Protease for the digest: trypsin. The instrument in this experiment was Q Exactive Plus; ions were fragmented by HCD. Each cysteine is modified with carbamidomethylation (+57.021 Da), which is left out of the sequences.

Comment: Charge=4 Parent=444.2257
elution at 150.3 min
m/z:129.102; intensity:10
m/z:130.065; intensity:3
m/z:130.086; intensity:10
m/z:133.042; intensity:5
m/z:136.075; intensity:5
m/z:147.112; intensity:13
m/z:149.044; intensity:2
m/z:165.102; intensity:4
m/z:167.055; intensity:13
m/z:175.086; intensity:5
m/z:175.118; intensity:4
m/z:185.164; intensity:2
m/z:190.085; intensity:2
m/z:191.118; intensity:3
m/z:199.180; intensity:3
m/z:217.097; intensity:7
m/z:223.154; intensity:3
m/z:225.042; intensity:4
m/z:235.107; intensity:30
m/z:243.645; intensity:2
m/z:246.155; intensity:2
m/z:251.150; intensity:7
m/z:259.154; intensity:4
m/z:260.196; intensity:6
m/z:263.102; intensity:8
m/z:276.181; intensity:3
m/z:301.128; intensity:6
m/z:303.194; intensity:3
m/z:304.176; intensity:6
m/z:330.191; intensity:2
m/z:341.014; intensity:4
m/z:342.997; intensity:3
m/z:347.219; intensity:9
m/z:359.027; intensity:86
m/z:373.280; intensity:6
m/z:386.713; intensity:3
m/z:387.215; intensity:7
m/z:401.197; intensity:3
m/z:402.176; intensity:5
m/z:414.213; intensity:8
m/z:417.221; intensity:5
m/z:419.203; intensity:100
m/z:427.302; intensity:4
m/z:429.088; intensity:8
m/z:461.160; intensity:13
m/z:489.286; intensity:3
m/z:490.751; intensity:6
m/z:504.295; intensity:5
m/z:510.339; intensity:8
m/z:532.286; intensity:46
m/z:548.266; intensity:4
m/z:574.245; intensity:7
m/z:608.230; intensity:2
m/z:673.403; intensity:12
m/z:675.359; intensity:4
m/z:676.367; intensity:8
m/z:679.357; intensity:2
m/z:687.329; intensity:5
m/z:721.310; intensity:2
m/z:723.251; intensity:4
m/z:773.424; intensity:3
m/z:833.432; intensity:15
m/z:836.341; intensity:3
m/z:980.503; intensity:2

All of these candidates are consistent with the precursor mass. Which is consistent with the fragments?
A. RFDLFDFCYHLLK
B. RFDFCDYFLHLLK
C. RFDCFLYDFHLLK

A, sequence RFDLFDFCYHLLK.

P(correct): 99%
Fragment matches: b3 (419.203) | b4 (532.286) | int FD-CO (235.107) | y6 (833.432) | int CYH (461.160) | y1 (147.112) | y5 (673.403) | y1-NH3 (130.086) | y1-H2O (129.102) | int YHL (414.213) | y4 (510.339) | int FD (263.102) | int HL (251.150) | int CYHL (574.245) | y3 (373.280) | int YH (301.128) | y7^2 (490.751) | y2 (260.196) | b2 (304.176) | a4 (504.295) | immonium C(cam) (133.042) | b3-NH3 (402.176) | y6^2 (417.221) | immonium Y (136.075) | y8^2 (548.266) | int HL-CO (223.154) | a2 (276.181) | b3-H2O (401.197) | b5 (679.357) | y7 (980.503) | int FCYH (608.230)